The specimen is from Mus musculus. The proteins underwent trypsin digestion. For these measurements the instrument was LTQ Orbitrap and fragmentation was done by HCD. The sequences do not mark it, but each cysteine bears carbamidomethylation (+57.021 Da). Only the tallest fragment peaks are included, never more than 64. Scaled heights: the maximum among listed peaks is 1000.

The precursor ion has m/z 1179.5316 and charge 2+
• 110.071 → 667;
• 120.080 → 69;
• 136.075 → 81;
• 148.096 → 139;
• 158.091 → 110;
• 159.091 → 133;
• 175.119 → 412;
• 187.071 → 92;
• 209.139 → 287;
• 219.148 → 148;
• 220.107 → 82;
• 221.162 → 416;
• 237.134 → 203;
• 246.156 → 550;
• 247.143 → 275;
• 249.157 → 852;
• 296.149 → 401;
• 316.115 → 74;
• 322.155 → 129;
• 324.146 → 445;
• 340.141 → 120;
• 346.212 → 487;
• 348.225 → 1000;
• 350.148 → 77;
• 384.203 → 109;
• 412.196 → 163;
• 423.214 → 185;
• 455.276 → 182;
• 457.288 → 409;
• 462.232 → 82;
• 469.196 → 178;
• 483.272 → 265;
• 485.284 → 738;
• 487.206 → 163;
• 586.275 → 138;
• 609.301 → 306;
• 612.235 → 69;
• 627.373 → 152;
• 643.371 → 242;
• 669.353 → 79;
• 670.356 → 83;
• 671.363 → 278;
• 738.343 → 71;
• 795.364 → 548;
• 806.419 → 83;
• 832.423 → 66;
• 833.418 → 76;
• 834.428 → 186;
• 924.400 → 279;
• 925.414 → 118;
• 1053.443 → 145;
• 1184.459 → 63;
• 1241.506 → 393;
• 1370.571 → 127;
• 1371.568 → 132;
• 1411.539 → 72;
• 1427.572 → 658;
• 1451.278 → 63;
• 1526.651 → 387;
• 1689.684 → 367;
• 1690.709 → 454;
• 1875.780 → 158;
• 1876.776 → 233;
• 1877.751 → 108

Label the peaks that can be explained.
175.119 → y1+ +R
246.156 → y2+ +A
462.232 → y4+ +SE
609.301 → y5+ +F
738.343 → y6+ +E
795.364 → y7+ +G
924.400 → y8+ +E
1053.443 → y9+ +E
1241.506 → y11+ +GM
1370.571 → y12+ +E
1427.572 → y13+ +G
1526.651 → y14+ +V
1689.684 → y15+ +Y
1875.780 → y16+ +W
247.143 → b2+ +(me2)-AF
346.212 → b3+ +V
483.272 → b4+ +H
669.353 → b5+ +W
832.423 → b6+ +Y
158.091 → y1-NH3+
219.148 → a2+
455.276 → a4+
187.071 → internal GE
209.139 → internal VH-CO
237.134 → internal VH
296.149 → internal HW-CO
316.115 → internal EEG
322.155 → internal WY-CO
324.146 → internal HW
350.148 → internal WY
384.203 → internal FVH
423.214 → internal VHW
487.206 → internal HWY
586.275 → internal VHWY
110.071 → imm H
120.080 → imm F
136.075 → imm Y
159.091 → imm W
1371.568 → y12+ 13C
1876.776 → y16+ 13C

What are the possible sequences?
  (me2)-AFVHWYVGEGMEEGEFSEAR, probability 90%